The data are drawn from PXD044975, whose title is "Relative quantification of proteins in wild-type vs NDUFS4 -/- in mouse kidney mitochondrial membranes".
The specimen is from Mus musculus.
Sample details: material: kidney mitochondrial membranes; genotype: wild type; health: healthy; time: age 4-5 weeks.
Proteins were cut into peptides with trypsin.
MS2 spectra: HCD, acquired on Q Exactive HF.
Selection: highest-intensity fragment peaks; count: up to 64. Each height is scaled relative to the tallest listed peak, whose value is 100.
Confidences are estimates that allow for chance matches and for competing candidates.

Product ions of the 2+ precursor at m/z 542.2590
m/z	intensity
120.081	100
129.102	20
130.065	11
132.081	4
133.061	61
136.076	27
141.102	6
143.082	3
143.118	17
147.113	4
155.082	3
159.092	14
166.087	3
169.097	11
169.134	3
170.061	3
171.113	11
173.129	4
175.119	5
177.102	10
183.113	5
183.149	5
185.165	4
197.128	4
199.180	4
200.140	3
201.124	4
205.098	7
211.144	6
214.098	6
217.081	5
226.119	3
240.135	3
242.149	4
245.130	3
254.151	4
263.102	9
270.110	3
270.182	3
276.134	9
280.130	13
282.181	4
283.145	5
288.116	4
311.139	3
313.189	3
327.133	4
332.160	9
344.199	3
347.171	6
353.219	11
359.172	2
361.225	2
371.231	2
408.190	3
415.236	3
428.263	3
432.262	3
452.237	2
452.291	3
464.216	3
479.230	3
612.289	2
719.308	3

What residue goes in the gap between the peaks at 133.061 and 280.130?
The spacing comes out at 147.069. That corresponds to phenylalanine (F), residue mass 147.068.

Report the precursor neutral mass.
Result 1082.503 Da; calc: (m/z − 1.00728) × 2.

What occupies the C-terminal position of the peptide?
Asparagine (N).

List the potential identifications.
1. AAFGLSEAGFN (0.98)

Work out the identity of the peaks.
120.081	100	imm(F)
129.102	20	?
130.065	11	?
132.081	4	?
133.061	61	y1
136.076	27	?
141.102	6	?
143.082	3	b2
143.118	17	?
147.113	4	?
155.082	3	?
159.092	14	?
166.087	3	?
169.097	11	?
169.134	3	?
170.061	3	?
171.113	11	?
173.129	4	?
175.119	5	?
177.102	10	?
183.113	5	?
183.149	5	?
185.165	4	?
197.128	4	?
199.180	4	?
200.140	3	?
201.124	4	?
205.098	7	?
211.144	6	?
214.098	6	?
217.081	5	?
226.119	3	?
240.135	3	?
242.149	4	?
245.130	3	?
254.151	4	?
263.102	9	y2-NH3
270.110	3	?
270.182	3	?
276.134	9	int. AFG
280.130	13	y2
282.181	4	?
283.145	5	?
288.116	4	?
311.139	3	?
313.189	3	?
327.133	4	?
332.160	9	?
344.199	3	?
347.171	6	b4
353.219	11	?
359.172	2	?
361.225	2	?
371.231	2	?
408.190	3	y4
415.236	3	?
428.263	3	?
432.262	3	?
452.237	2	?
452.291	3	?
464.216	3	?
479.230	3	?
612.289	2	?
719.308	3	?

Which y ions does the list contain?
y1, y2 and y4.

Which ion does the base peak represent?
You are looking at imm(F) at m/z 120.081, which corresponds to the immonium ion of phenylalanine.

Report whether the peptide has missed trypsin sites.
Missed cleavages: none.

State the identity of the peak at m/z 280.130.
The m/z 280.130 peak is y2, meaning the last 2 residues (FN), charge 1+.